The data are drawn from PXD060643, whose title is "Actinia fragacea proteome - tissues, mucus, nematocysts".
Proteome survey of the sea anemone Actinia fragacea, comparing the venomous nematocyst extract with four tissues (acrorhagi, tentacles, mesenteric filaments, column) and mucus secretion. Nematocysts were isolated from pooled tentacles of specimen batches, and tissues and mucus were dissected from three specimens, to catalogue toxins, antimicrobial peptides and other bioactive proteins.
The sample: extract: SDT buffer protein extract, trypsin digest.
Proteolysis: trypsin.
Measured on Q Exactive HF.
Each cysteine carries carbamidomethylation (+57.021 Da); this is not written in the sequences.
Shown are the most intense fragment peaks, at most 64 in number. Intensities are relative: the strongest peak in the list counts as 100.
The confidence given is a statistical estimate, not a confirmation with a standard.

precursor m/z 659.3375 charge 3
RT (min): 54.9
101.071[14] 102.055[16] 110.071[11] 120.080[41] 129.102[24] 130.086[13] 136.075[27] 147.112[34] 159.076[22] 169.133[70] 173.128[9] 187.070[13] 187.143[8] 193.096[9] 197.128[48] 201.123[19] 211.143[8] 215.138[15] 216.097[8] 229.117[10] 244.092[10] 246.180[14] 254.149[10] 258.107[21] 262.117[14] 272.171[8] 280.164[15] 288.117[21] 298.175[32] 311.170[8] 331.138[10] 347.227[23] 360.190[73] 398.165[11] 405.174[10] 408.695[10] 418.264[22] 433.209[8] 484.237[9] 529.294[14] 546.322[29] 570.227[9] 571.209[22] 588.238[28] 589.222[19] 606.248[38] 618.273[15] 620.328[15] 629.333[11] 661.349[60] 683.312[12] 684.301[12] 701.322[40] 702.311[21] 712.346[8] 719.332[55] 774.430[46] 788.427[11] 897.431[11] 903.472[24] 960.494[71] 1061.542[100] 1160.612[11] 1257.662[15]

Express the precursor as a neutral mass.
1974.991 Da, i.e. (m/z − 1.00728) × 3.

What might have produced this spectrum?
QEFNSLPVTGELDQATVK [confident]

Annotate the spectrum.
y10 (1061.542), y9 (960.494), int. PV-CO (169.133), y6 (661.349), b6 (719.332), int. PV (197.128), y7 (774.430), immonium F (120.080), b6-H2O (701.322), b5 (606.248), y1 (147.112), int. SLP (298.175), y5 (546.322), b5-H2O (588.238), y1-H2O (129.102), y8 (903.472), y3 (347.227), int. TG (159.076), y4 (418.264), int. TGE (288.117), b2 (258.107), b6-NH3 (702.311), b5-NH3 (589.222), y4-NH3++ (201.123), immonium E (102.055), int. SLP-H2O (280.164), y12-H2O++ (620.328), y12 (1257.662), int. FN (262.117), y2 (246.180), a1 (101.071), y5-NH3 (529.294), int. GE (187.070), y1-NH3 (130.086), y11 (1160.612), y12++ (629.333), b3 (405.174), int. DQ (244.092), int. LD (229.117), int. PVTGE (484.237), int. DQ-CO (216.097), int. LP (211.143)

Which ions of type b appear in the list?
b2, b3, b5 and b6.

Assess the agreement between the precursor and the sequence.
From the calculated m/z, 659.3372, an error of +0.4 ppm follows.